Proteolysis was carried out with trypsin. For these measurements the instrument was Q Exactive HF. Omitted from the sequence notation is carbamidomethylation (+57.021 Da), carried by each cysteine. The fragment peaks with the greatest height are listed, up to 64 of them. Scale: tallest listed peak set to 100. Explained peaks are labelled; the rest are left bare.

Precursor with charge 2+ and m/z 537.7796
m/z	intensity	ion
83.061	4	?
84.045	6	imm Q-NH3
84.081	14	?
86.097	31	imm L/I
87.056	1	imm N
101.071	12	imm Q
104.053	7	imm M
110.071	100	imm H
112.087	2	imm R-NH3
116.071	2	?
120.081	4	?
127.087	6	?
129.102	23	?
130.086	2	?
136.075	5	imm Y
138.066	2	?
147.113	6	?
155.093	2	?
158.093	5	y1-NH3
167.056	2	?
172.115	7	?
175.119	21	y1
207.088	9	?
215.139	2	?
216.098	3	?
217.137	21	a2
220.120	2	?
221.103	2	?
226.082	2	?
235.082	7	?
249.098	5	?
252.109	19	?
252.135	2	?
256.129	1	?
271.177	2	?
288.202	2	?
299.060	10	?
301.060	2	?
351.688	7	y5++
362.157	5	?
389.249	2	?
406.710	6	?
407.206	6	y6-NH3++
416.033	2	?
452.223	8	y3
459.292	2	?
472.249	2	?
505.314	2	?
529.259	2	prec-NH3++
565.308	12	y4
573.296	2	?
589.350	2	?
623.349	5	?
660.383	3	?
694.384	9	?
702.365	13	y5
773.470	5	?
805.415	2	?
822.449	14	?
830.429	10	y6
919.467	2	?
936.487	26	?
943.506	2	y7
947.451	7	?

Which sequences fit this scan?
1. MLQHINYR (prob. 95%)
Likely also present: HNQASFTLR/2 at m/z 537.28, with b2 252.109, y2 288.202, y3 389.249, y5 623.349, y6 694.384, y7 822.449, y8 936.487